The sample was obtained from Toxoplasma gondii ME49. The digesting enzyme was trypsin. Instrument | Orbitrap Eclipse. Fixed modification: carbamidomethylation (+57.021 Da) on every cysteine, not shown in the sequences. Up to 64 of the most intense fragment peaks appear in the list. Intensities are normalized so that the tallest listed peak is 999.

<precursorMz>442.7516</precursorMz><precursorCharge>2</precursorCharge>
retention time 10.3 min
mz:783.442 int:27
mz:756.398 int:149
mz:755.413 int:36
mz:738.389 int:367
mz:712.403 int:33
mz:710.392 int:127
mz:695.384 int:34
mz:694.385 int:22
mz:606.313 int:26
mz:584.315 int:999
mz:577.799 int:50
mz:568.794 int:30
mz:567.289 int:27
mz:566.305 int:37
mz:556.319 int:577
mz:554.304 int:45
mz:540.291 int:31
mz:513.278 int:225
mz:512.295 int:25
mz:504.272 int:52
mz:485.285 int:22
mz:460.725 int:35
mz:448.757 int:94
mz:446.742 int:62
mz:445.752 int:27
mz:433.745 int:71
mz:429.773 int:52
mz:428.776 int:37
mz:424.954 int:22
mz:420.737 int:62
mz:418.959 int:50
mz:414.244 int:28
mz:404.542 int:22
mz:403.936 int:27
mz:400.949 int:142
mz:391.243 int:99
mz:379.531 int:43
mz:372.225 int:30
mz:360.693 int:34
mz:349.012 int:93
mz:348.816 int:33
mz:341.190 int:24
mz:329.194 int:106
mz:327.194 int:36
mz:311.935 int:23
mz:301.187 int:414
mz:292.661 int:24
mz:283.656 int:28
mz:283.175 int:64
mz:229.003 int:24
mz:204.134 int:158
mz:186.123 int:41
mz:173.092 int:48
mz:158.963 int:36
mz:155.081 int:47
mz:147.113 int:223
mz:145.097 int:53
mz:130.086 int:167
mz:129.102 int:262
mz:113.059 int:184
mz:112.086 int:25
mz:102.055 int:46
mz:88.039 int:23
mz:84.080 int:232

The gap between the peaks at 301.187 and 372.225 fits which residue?
Taking the difference yields 71.038, in agreement with alanine (A), residue mass 71.037.

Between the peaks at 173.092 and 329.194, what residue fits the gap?
Gap of 156.102 observed, consistent with residue mass 156.101 for arginine (R).

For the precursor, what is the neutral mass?
The m/z less the proton mass (1.00728), all multiplied by 2, is 883.489 Da.

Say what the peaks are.
147.113 → y1 +K
204.134 → y2 +G
301.187 → y3 +P
372.225 → y4 +A
712.403 → y7 +RPS
783.442 → y8 +A
173.092 → b2 +TA
329.194 → b3 +R
513.278 → b5 +PS
584.315 → b6 +A
292.661 → b6(2+)
341.190 → b7(2+) +P
738.389 → b8 +G
129.102 → y1-H2O
130.086 → y1-NH3
186.123 → y2-H2O
283.175 → y3-H2O
695.384 → y7-NH3
155.081 → b2-H2O
566.305 → b6-H2O
567.289 → b6-NH3
283.656 → b6-H2O(2+)
360.693 → b8-H2O(2+)
145.097 → a2
485.285 → a5
556.319 → a6
710.392 → a8
433.745 → p-H2O(2+)
84.080 → imm K-NH3
112.086 → imm R-NH3

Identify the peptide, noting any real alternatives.
#1 TARPSAPGK, probability 0.99